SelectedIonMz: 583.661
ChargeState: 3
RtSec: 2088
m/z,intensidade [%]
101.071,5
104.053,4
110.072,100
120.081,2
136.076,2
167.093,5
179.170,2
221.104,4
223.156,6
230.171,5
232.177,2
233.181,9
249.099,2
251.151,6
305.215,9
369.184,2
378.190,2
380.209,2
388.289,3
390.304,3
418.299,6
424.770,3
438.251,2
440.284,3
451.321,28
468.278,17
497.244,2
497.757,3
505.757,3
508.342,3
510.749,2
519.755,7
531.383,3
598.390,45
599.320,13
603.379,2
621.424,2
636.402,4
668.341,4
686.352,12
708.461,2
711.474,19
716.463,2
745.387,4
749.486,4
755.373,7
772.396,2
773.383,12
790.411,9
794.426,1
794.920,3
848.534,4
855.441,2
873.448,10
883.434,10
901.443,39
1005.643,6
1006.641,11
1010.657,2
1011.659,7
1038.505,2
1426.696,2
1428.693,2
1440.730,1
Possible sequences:
  [TMTpro]-YMSSQHLFK[TMTpro] | 0.99
Modifications: a TMTpro tag on the N-terminus and a TMTpro tag on K9 | Molecular formula: C68[13C]14H127N15[15N]4O20S | Calculated monoisotopic mass: 1747.9577 Da | Matched intensity: 75% | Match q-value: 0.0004 | Protein match: Brefeldin A-inhibited guanine nucleotide-exchange protein 2 (ARFGEF2, Q9Y6D5) | Protein positions: 1605-1613 | Neutral mass: 1747.961 Da | Residues whose order the peaks leave open: none
Identified fragments: immonium H = 110.072, y2 = 598.390, b5 = 901.443, y1 = 451.321, y3 = 711.474, b1 = 468.278, b2 = 599.320, b4 = 773.383, b3 = 686.352, b5-H2O = 883.434, a5 = 873.448, intact tag = 305.215, b4-H2O = 755.373, b6++ = 519.755, internal HL-CO = 223.156, internal HL = 251.151, immonium Q = 101.071, y4 = 848.534, immonium M = 104.053, b3-H2O = 668.341, a4 = 745.387, a1 = 440.284, y4++ = 424.770, immonium Y = 136.076, b6 = 1038.505, b6-H2O++ = 510.749, immonium F = 120.081

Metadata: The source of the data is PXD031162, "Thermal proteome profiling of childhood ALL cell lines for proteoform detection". Sample origin: Homo sapiens. Sample details: material: cells; health: childhood B cell precursor acute lymphoblastic leukemia; extract: soluble protein after heat treatment; fraction: 56. Digestion enzyme: trypsin. Fragment spectra were generated by HCD and measured on Q Exactive HF.